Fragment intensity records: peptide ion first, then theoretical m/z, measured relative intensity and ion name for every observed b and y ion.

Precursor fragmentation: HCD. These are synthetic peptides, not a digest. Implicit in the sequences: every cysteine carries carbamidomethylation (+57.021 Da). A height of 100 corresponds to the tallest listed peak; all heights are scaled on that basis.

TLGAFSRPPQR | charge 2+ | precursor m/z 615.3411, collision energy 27
175.12 65 y1
215.14 29 b2
272.16 17 b3
343.20 10 b4
400.23 7 y3
497.28 100 y4
508.28 13 y9^2
733.40 59 b7
1055.56 50 b10

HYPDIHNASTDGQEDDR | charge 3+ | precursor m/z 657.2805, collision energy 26
175.12 7 y1
290.15 9 y2
301.13 62 b2
382.18 22 b6^2
439.20 24 b7^2
474.72 23 b8^2
513.21 27 b4
518.24 7 b9^2
626.27 24 b11^2
626.29 24 b5
719.30 22 y6
729.32 55 y13^2
834.32 7 y7
835.36 100 y15^2
840.85 8 b15^2
916.89 17 y16^2
935.37 7 y8
1022.40 29 y9
1093.44 9 y10
1207.48 8 y11

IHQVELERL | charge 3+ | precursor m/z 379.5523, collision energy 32
132.10 4 y1
251.15 80 b2
288.20 21 y2
304.16 24 b5^2
379.21 100 b3
417.25 87 y3
478.28 23 b4
530.33 77 y4
607.32 6 b5
659.37 14 y5
758.44 1 y6
886.50 1 y7

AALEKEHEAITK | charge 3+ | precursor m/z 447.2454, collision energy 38
143.08 47 b2
147.11 100 y1
248.16 67 y2
361.24 11 y3
432.28 23 y4
454.73 23 b8^2
478.26 33 y8^2
490.25 11 b9^2
542.79 26 y9^2
561.32 13 y5
599.33 17 y10^2
698.38 25 y6
827.43 21 y7
955.52 11 y8

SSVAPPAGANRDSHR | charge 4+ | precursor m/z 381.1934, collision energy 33
175.07 13 b2
175.12 45 y1
274.14 24 b3
345.18 29 b4
360.85 18 y10^3
392.69 4 y6^2
393.20 12 y11^3
399.21 26 y3
428.21 3 y7^2
442.23 19 b5
456.72 52 y8^2
492.24 59 y9^2
514.24 13 y4
539.28 3 b6
540.77 100 y10^2
589.29 21 y11^2
624.81 8 y12^2

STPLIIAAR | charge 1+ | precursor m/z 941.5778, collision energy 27
175.12 100 y1
399.22 26 b4
512.31 73 b5
625.39 30 b6

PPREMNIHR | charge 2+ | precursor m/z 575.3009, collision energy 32
175.12 100 y1
351.21 10 b3
478.25 30 y7^2
488.25 9 b8^2
526.77 22 y8^2
670.35 8 y5
725.34 8 b6
799.39 20 y6
838.42 12 b7
975.48 36 b8

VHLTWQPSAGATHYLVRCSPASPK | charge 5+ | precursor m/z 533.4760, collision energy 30
147.11 20 y1
237.13 28 b2
244.17 27 y2
319.18 24 b5^2
331.20 5 y3
350.22 22 b3
383.21 11 b6^2
451.27 36 b4
472.25 6 y12^3
501.26 6 y9^2
548.62 18 y15^3
557.81 7 y10^2
572.29 25 y16^3
601.31 36 y17^3
633.66 100 y18^3
637.35 25 b5
639.34 20 y11^2
693.35 11 b18^3
707.87 12 y12^2
758.39 18 y13^2
765.40 10 b6
822.42 28 y15^2
857.94 29 y16^2
901.45 34 y17^2
902.45 23 y8

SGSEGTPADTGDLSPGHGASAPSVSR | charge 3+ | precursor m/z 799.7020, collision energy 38
145.06 26 b2
175.12 23 y1
232.09 23 b3
262.15 11 y2
361.14 7 b4
361.22 4 y3
418.16 4 b5
448.25 3 y4
484.75 33 y10^2
513.26 8 y11^2
519.20 3 b6
545.30 50 y5
561.79 50 y12^2
605.30 16 y13^2
616.34 18 y6
661.84 4 y14^2
703.37 26 y7
719.36 3 y15^2
747.87 5 y16^2
774.41 22 y8
798.39 8 y17^2
831.43 81 y9
855.91 6 y18^2
891.42 6 y19^2
939.95 14 y20^2
968.49 18 y10
990.47 2 y21^2
1025.51 15 y11
1122.57 100 y12
1209.60 34 y13
1322.68 14 y14
1437.71 4 y15
1494.73 8 y16
1595.78 4 y17
1710.80 2 y18

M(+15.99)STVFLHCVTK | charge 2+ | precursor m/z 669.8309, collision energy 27
147.11 18 y1
235.07 42 b2
248.16 32 y2
507.26 26 y4
552.80 10 y9^2
644.32 56 y5
757.40 36 y6
904.47 100 y7
1003.54 41 y8
1091.50 11 b9
1104.59 29 y9
1191.62 18 y10

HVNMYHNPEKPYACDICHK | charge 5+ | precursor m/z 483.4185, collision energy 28
147.11 13 y1
222.60 3 y3^2
237.13 27 b2
279.15 44 y4^2
284.17 14 y2
351.18 15 b3
388.50 58 y9^3
391.67 43 b6^2
416.68 10 y6^2
444.20 67 y3
448.70 100 b7^2
449.88 2 b11^3
452.19 11 y7^2
482.22 29 b4
497.22 14 b8^2
504.23 8 b12^3
506.57 37 y12^3
527.91 10 b13^3
533.73 21 y8^2
544.58 4 y13^3
557.29 18 y4
561.74 35 b9^2
582.25 70 y9^2
590.27 23 y14^3
619.60 52 b15^3
625.79 9 b10^2
645.28 42 b5
646.30 25 y10^2
657.29 3 b16^3
672.31 15 y5
688.30 4 y16^3
710.82 3 y11^2
759.34 15 y18^3
759.35 15 y12^2
782.34 12 b6
832.34 13 y6
896.38 17 b7
903.38 22 y7
928.90 3 b15^2
1066.44 6 y8
1163.50 4 y9